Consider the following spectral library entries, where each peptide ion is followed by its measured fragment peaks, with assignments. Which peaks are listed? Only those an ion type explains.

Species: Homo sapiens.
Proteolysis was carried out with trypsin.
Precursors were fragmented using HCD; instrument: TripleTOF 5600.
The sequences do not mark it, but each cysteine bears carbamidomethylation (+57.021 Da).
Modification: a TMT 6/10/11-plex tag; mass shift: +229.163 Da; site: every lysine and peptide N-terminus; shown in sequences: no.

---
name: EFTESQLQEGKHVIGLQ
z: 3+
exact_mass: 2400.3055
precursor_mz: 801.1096
x: [110.071,120.081,147.076,209.140,216.098,230.170,237.135,331.218,359.213,415.287,478.288,506.281,544.330,552.346,589.318,607.329,672.387,681.386,708.378,718.362,736.372,781.450,795.408,805.393,823.404,868.470,923.467,933.450,951.460,1064.544]
I: [348,83,150,72,90,1000,51,113,301,105,76,208,100,82,132,307,93,101,120,52,584,97,76,166,303,59,168,117,364,94]
annotation: ["H immonium","F immonium","y1","int(HV-CO)","int(SQ)","tag ion","int(HV)","a1","b1","int(GK)","a2","b2","int(EGK)","int(GKH)","b3-H2O","b3","int(QEGK)","int(EGKH)","a4","b4-H2O","b4","y12-NH3 2+","a5","b5-H2O","b5","b11 2+","a6","b6-H2O","b6","b7"]
Match confidence: secure